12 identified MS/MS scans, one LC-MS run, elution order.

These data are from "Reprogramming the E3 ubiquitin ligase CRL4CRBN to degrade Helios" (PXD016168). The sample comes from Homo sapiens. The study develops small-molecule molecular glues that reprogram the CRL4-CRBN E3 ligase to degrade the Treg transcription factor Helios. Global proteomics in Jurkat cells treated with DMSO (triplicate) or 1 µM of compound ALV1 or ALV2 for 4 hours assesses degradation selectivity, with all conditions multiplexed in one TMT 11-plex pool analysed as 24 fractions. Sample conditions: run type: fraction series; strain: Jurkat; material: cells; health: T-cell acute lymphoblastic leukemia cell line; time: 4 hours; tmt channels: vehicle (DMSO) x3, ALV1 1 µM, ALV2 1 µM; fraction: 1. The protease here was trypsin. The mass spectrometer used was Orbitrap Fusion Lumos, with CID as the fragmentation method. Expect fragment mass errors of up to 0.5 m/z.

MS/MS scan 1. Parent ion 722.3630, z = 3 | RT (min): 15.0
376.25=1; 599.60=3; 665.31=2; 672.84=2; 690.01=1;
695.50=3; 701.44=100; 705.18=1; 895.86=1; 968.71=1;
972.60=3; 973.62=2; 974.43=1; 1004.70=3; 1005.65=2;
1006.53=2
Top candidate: [TMT6plex]-TERPSGPGGEM[Oxidation]GVC[Carbamidomethyl]EK[TMT6plex] (90%)
Calculated mass: 2164.0658 Da; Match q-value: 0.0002; Source protein: Zinc finger protein RFP (TRIM27, P14373); Organism: Homo sapiens
Identified fragments: b10++ (599.60); y3 (665.31); b11++ (672.84); b4-H2O (695.50); b12++ (701.44)

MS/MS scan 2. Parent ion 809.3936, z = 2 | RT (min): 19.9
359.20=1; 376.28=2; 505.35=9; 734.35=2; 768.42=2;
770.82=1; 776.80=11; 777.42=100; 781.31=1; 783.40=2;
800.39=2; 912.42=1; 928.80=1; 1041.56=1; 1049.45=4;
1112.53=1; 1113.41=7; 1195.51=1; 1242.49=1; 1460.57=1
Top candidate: [TMT6plex]-EM[Oxidation]AEEYDEK[TMT6plex] (90%)
Calculated mass: 1616.7645 Da; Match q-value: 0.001; Source protein: Protein DPCD (DPCD, Q9BVM2); Organism: Homo sapiens
Identified fragments: y1 (376.28); y2 (505.35); y4 (783.40); precursor-H2O++ (800.39); y7 (1112.53); b7 (1113.41)

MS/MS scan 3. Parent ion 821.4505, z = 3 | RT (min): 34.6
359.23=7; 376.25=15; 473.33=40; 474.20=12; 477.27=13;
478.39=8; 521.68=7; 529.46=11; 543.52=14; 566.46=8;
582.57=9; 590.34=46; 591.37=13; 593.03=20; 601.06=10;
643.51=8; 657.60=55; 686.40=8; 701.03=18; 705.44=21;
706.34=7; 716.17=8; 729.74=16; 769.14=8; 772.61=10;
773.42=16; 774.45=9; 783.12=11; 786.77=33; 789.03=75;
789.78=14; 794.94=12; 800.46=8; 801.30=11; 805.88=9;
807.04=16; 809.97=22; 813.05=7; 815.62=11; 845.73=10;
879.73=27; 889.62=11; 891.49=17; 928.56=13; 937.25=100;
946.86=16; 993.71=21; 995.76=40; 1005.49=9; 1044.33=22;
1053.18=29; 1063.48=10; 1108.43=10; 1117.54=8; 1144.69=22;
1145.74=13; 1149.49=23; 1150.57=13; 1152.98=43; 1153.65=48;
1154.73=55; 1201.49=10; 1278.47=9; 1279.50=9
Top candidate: [TMT6plex]-EGK[TMT6plex]PGGTVESGNGEDLTK[TMT6plex] (99%)
Calculated mass: 2461.3269 Da; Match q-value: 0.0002; Source protein: Lariat debranching enzyme (DBR1, Q9UK59); Organism: Homo sapiens
Identified fragments: y1 (376.25); y2 (477.27); b7++ (543.52); y3 (590.34); y3 M+1 (591.37); b8++ (593.03); b9++ (657.60); b10++ (701.03); y4 (705.44); y4 M+1 (706.34); b3 (773.42); b3 M+1 (774.45); b12++ (786.77); b13-H2O++ (805.88); b14++ (879.73); y6 (891.49); b15++ (937.25); b16++ (993.71); y7 (1005.49); y9 (1149.49); y9 M+1 (1150.57); y10 (1278.47); y10 M+1 (1279.50)

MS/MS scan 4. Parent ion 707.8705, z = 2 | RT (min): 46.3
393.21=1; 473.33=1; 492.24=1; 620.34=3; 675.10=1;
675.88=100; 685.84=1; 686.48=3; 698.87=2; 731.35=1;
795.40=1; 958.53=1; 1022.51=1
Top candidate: [TMT6plex]-YVQPM[Oxidation]ASFAR (90%)
Calculated mass: 1413.7278 Da; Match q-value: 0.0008; Source protein: Transcription elongation factor SPT6 (SUPT6H, Q7KZ85); Organism: Homo sapiens
Identified fragments: b2 (492.24); b3 (620.34)

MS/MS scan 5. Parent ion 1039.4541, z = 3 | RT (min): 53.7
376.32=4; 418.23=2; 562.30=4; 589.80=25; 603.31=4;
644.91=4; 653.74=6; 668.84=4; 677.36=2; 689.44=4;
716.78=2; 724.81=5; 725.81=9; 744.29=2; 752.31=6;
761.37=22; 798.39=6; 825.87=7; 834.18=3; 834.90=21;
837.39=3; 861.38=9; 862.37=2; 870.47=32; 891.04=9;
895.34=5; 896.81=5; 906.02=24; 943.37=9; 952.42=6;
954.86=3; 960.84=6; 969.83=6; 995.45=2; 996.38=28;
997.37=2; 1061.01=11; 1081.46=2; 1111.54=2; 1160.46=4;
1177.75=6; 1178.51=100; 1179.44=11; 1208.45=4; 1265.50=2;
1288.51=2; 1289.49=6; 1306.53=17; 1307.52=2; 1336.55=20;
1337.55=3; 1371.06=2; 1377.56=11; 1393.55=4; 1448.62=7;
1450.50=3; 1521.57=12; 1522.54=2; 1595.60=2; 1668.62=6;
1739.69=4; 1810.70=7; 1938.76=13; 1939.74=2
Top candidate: [TMT6plex]-STSC[Carbamidomethyl]DDTPDGAGGAFAAQPEDC[Carbamidomethyl]DGEK[TMT6plex] (99%)
Calculated mass: 3115.3388 Da; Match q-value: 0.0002; Source protein: Pericentrin (PCNT, O95613); Organism: Homo sapiens
Identified fragments: y1 (376.32); b2 (418.23); y3 (562.30); y8++ (589.80); y9++ (653.74); y4 (677.36); y10++ (689.44); b13-H2O++ (716.78); y11++ (724.81); b13++ (725.81); b14++ (761.37); y12++ (798.39); b15++ (834.90); y5 (837.39); b16-H2O++ (861.38); b16++ (870.47); y15++ (891.04); b6 (895.34); b17-H2O++ (896.81); b17++ (906.02); y6 (952.42); y17++ (954.86); b18-H2O++ (960.84); b18++ (969.83); b7 (996.38); b7 M+1 (997.37); y19++ (1061.01); y7 (1081.46); y8 (1178.51); y8 M+1 (1179.44); b9 (1208.45); b10 (1265.50); y9-H2O (1288.51); y9-NH3 (1289.49); b11 (1336.55); b11 M+1 (1337.55); y10 (1377.56); b12 (1393.55); y11 (1448.62); b13 (1450.50); b14 (1521.57); b14 M+1 (1522.54); y12 (1595.60); b15 (1668.62); b16 (1739.69); b17 (1810.70); b18 (1938.76); b18 M+1 (1939.74)

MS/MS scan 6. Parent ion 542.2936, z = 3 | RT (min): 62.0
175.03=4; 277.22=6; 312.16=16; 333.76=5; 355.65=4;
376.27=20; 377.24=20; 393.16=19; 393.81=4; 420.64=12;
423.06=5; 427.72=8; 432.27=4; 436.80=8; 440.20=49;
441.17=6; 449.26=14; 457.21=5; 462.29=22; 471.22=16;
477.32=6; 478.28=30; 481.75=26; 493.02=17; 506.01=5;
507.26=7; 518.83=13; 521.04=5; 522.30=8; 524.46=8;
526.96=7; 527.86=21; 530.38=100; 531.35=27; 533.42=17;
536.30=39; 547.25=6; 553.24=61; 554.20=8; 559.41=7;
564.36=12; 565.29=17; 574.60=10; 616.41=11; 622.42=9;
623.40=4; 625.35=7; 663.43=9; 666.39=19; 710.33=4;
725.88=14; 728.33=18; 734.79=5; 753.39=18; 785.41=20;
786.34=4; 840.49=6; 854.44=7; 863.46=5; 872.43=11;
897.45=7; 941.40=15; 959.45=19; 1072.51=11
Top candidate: [TMT6plex]-TFSYGSSLIQHR (99%)
Calculated mass: 1623.8572 Da; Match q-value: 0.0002; Source protein: Zinc finger protein 184 (ZNF184, Q99676); Organism: Homo sapiens
Identified fragments: y1 (175.03); y4++ (277.22); y2 (312.16); y5++ (333.76); y6++ (377.24); b5++ (393.16); y7++ (420.64); b6-H2O++ (427.72); b6++ (436.80); y3 (440.20); y3 M+1 (441.17); y8++ (449.26); b7-H2O++ (471.22); b2 (478.28); b8-H2O++ (527.86); y9++ (530.38); b3-H2O (547.25); y4 (553.24); y4 M+1 (554.20); b3 (565.29); y10++ (574.60); y5 (666.39); b4-H2O (710.33); b11++ (725.88); b4 (728.33); y6 (753.39); b5 (785.41); b5 M+1 (786.34); y7 (840.49); b6-H2O (854.44); b6 (872.43); y8 (897.45); b7-H2O (941.40); b7 (959.45); b8 (1072.51)

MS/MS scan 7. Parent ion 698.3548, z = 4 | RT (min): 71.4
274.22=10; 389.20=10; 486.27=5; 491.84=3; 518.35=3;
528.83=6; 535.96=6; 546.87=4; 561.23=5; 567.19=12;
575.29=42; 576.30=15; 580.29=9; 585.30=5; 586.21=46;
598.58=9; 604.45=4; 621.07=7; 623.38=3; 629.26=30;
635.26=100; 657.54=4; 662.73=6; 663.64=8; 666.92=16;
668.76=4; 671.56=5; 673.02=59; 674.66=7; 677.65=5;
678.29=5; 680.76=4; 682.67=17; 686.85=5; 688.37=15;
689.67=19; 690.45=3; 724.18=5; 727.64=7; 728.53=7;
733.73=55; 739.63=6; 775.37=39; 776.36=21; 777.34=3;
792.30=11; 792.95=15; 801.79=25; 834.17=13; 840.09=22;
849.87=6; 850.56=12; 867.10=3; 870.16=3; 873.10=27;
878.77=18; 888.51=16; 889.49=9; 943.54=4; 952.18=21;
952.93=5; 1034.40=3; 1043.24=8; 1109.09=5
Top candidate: [TMT6plex]-HPNQQHVVATGGQDGM[Oxidation]LSIWDVR (99%)
Calculated mass: 2789.3870 Da; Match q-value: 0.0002; Source protein: Nucleoporin Nup43 (NUP43, Q8NFH3); Organism: Homo sapiens
Identified fragments: y2 (274.22); y3 (389.20); y8++ (518.35); y9++ (546.87); b14+++ (567.19); y4 (575.29); y4 M+1 (576.30); b15+++ (586.21); b16+++ (635.26); b17+++ (673.02); y5 (688.37); b12++ (728.53); y6 (775.37); y6 M+1 (776.36); b13++ (792.30); b21+++ (840.09); b14++ (849.87); b22+++ (873.10); b15++ (878.77); y7 (888.51); y7 M+1 (889.49); b16++ (952.18)

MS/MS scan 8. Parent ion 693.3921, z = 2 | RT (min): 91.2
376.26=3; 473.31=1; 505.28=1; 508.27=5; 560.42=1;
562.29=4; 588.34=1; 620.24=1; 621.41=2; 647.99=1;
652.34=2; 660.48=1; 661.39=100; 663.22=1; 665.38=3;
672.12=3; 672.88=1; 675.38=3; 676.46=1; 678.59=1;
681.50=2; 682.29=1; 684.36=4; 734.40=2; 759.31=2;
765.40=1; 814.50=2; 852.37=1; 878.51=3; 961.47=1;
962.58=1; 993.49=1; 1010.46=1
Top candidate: [TMT6plex]-YDILM[Oxidation]EK[TMT6plex] (90%)
Calculated mass: 1384.7678 Da; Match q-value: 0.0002; Source protein: General transcription factor 3C polypeptide 1 (GTF3C1, Q12789); Organism: Homo sapiens
Identified fragments: y1 (376.26); b2 (508.27); b3 (621.41); precursor-H2O++ (684.36); y5 (878.51)

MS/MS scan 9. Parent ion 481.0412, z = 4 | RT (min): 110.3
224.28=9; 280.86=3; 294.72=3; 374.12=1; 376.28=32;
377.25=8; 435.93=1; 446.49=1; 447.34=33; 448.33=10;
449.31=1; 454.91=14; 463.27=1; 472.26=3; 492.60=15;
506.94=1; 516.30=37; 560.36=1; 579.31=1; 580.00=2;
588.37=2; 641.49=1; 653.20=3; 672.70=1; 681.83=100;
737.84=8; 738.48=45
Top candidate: [TMT6plex]-QHAIHIIDFGLAK[TMT6plex] (90%)
Calculated mass: 1920.1351 Da; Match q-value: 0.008; Source protein: Casein kinase I isoform gamma-2 (CSNK1G2, P78368); Organism: Homo sapiens
Identified fragments: y2++ (224.28); y3++ (280.86); y1 (376.28); y1 M+1 (377.25); y2 (447.34); y2 M+1 (448.33); b10+++ (454.91); b11+++ (492.60); b12+++ (516.30); b9++ (653.20); b10++ (681.83); b11++ (737.84)

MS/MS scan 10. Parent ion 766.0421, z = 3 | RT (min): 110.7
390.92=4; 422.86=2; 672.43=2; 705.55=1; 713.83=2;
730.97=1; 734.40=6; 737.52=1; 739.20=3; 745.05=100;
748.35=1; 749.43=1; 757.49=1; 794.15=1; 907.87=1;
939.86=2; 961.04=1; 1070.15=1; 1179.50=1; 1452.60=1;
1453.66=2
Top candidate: [TMT6plex]-M[Oxidation]VRPDNC[Carbamidomethyl]PEELYQLMR (90%)
Calculated mass: 2295.1013 Da; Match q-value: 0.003; Source protein: Tyrosine-protein kinase Lck (LCK, P06239); Organism: Homo sapiens
Identified fragments: b5++ (422.86); y11 (1452.60)

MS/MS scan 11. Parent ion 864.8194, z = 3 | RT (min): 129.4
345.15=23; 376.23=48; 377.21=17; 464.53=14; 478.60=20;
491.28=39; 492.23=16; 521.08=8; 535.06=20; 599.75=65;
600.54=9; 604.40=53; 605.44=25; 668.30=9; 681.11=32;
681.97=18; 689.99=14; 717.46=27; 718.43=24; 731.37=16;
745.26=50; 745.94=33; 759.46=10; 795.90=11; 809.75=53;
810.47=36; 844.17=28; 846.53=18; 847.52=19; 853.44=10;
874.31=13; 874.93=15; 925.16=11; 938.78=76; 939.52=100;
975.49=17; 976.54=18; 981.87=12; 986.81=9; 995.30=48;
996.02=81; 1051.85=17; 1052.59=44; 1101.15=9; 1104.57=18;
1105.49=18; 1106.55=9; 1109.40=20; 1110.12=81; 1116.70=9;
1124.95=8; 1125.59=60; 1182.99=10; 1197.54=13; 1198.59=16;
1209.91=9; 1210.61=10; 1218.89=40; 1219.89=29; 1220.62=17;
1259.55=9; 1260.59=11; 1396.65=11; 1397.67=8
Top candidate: [TMT6plex]-DGK[TMT6plex]PVIEYQEEELLDK[TMT6plex] (99%)
Calculated mass: 2591.4303 Da; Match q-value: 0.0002; Source protein: Vacuolar fusion protein CCZ1 homolog (CCZ1, P86791); Organism: Homo sapiens
Identified fragments: b1 (345.15); y1 (376.23); y1 M+1 (377.21); y2 (491.28); y2 M+1 (492.23); b6++ (535.06); b7++ (599.75); y3 (604.40); y3 M+1 (605.44); b8++ (681.11); y4 (717.46); a3 or y14+++ (731.37); b9++ (745.26); b3 (759.46); b10++ (809.75); y5 (846.53); b12++ (938.78); y6 (975.49); b13++ (995.30); b14++ (1051.85); y7 (1104.57); b15++ (1109.40); y15++ (1124.95)

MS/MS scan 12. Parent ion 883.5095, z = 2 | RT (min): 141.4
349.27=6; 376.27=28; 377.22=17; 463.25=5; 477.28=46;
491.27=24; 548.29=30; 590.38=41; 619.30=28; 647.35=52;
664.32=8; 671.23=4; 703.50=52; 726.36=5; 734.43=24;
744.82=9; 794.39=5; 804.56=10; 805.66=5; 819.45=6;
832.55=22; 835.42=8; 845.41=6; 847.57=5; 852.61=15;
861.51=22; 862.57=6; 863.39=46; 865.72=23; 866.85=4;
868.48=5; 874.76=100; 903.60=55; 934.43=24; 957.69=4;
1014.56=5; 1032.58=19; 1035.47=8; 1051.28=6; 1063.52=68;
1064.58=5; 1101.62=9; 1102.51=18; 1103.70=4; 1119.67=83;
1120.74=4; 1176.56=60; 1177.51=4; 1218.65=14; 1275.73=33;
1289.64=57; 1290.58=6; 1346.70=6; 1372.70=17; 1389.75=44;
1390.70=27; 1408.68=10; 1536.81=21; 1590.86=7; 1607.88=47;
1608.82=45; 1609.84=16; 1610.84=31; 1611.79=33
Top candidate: [TMT6plex]-FNGVSEAELLTK[TMT6plex] (99%)
Calculated mass: 1765.0027 Da; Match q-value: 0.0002; Source protein: G/T mismatch-specific thymine DNA glycosylase (TDG, Q13569); Organism: Homo sapiens
Identified fragments: a1 (349.27); y1 (376.27); b1 (377.22); a2 (463.25); y2 (477.28); b2 (491.27); b3 (548.29); y3 (590.38); a4 (619.30); b4 (647.35); y4 (703.50); b5 (734.43); y5 (832.55); a6 (835.42); b6-H2O (845.41); b6 (863.39); precursor-H2O++ (874.76); y6 (903.60); b7 (934.43); y7-H2O (1014.56); y7 (1032.58); a8 (1035.47); b8 (1063.52); b8 M+1 (1064.58); y8-H2O (1101.62); y8-NH3 (1102.51); y8-NH3 M+1 (1103.70); y8 (1119.67); y8 M+1 (1120.74); b9 (1176.56); b9 M+1 (1177.51); y9 (1218.65); y10 (1275.73); b10 (1289.64); b10 M+1 (1290.58); b11-H2O or y11-NH3 (1372.70); y11 (1389.75)